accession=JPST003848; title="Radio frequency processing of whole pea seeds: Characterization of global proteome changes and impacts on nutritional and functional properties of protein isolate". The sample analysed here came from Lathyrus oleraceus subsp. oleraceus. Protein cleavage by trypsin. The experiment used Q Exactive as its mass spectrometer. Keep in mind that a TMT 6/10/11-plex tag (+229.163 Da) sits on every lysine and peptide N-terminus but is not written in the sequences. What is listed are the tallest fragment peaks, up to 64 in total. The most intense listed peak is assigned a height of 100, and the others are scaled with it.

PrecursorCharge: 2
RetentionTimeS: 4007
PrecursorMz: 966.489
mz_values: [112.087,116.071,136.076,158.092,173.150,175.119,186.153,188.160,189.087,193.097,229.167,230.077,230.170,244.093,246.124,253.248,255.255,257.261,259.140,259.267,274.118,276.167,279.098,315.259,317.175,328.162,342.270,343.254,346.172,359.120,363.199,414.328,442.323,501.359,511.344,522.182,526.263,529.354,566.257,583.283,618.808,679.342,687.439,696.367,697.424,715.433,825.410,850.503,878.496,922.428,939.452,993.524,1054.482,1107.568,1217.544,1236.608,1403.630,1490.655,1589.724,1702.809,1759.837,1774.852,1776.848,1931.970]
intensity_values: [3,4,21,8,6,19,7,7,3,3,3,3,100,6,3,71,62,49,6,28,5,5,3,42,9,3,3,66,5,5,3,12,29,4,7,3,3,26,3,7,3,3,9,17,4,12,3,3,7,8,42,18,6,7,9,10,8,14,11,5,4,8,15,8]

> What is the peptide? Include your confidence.
LVSWYDNELGYSTR
ID confidence: confident

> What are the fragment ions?
230.170 cleaved tag | 343.254 b1 | 939.452 y8 | 315.259 a1 | 442.323 b2 | 529.354 b3 | 136.076 immonium Y | 175.119 y1 | 993.524 b6 | 696.367 y6 | 1490.655 y12 | 715.433 b4 | 414.328 a2 | 1589.724 y13 | 1236.608 b8 | 687.439 a4 | 1217.544 y10 | 158.092 y1-NH3 | 1931.970 prec | 1403.630 y11 | 922.428 y8-NH3 | 1107.568 b7 | 878.496 b5 | 583.283 y5 | 511.344 b3-H2O | 244.093 internal-NE | 259.140 y2-NH3 | 1054.482 y9 | 346.172 y3-NH3 | 274.118 internal-SW | 276.167 y2 | 359.120 internal-DNE | 501.359 a3 | 697.424 b4-H2O | 363.199 y3 | 526.263 y4 | 246.124 internal-SW-CO | 230.077 internal-DN | 189.087 internal-ST | 825.410 y7 | 679.342 y6-NH3 | 279.098 internal-YD | 522.182 internal-YDNE | 850.503 a5 | 112.087 immonium R-NH3 | 566.257 y5-NH3

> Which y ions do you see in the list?
y1, y2, y3, y4, y5, y6, y7, y8, y9, y10, y11, y12 and y13.